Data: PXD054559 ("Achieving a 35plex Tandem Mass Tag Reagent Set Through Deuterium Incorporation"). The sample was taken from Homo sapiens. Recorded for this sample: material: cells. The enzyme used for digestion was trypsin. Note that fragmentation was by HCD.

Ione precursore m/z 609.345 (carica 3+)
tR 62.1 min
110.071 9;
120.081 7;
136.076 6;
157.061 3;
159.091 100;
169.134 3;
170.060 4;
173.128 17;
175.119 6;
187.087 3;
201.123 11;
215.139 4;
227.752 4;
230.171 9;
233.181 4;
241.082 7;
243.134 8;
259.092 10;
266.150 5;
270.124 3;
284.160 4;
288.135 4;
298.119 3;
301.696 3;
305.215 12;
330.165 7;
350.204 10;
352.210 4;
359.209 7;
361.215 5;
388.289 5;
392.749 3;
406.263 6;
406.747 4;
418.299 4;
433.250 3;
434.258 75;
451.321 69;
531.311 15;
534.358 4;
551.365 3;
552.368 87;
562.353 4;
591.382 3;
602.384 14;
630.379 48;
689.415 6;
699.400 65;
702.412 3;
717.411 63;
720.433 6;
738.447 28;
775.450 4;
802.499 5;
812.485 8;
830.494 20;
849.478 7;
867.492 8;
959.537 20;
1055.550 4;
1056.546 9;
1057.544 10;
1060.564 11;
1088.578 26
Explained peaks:
ion	m/z
y1	451.321
y2	552.368
y3	738.447
y4	867.492
b1	434.258
b2	531.311
b3	630.379
b4	717.411
b5	830.494
b6	959.537
b7	1088.578
y2-H2O	534.358
y3-H2O	720.433
y3-NH3^2	361.215
y4-H2O	849.478
b4-H2O	699.400
b5-H2O	812.485
a1	406.263
a3	602.384
a4	689.415
a5	802.499
int. SL-CO	173.128
int. SL	201.123
int. LE-CO	215.139
int. EE-H2O	241.082
int. LE	243.134
int. EE	259.092
int. PVS-H2O	266.150
int. WT-H2O	270.124
int. PVS	284.160
int. WT	288.135
int. SLE	330.165
W immonium	159.091
intact tag	305.215
Putative IDs:
1. [TMTpro]-EPVSLEEWTK[TMTpro]: firm
Backbone bonds with an ion: 9 of 9 | Species: Homo sapiens | Precursor neutral mass: 1825.013 Da